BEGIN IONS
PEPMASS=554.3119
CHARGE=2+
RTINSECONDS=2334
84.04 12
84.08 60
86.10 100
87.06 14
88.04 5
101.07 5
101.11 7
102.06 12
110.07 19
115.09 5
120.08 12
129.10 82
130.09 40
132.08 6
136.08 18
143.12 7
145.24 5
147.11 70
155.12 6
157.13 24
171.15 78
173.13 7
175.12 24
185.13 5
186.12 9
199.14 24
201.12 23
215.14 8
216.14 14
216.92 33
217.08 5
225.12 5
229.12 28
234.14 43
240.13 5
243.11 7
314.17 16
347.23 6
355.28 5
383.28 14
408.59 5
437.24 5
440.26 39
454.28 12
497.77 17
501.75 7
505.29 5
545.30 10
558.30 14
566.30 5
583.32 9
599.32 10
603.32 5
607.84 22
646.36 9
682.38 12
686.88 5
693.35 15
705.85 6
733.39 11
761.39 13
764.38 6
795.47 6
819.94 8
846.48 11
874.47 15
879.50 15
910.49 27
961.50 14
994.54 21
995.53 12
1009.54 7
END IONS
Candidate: IDAFRASLSK, probability 0.99
Modifications: none
Elemental formula: C49H82N14O15
Mass error: +0.8 ppm
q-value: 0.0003
From protein: Phosphoglycerate kinase 1 (Pgk1, P09411)
Protein positions: 147-156
Taxon: Mus musculus
Neutral mass: 1106.609 Da
Residues the ladder does not order: A3-R5, A6-S7
What each peak is:
84.08,imm. K-NH3
86.10,imm. L/I
88.04,imm. D
101.11,imm. K
120.08,imm. F
129.10,y1-H2O+
130.09,y1-NH3+
147.11,y1+
201.12,a2+
216.14,y2-H2O+
229.12,b2+
234.14,y2+
347.23,y3+
440.26,y8++
497.77,y9++
505.29,y5+
545.30,p-H2O++
603.32,b5+
733.39,a7+
761.39,b7+
846.48,a8+
874.47,b8+
879.50,y8+
961.50,b9+
994.54,y9+

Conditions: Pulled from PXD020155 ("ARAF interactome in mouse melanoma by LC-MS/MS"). Source organism: Mus musculus. Sample conditions: strain: NRAS-mutated mouse melanoma cells; material: cultured melanoma cells; medium: HAM F-12 with 10% fetal bovine serum; extract: anti-ARAF immunoprecipitation, on-bead tryptic digest. The proteins were cleaved with trypsin. Instrument: Q Exactive HF-X, HCD.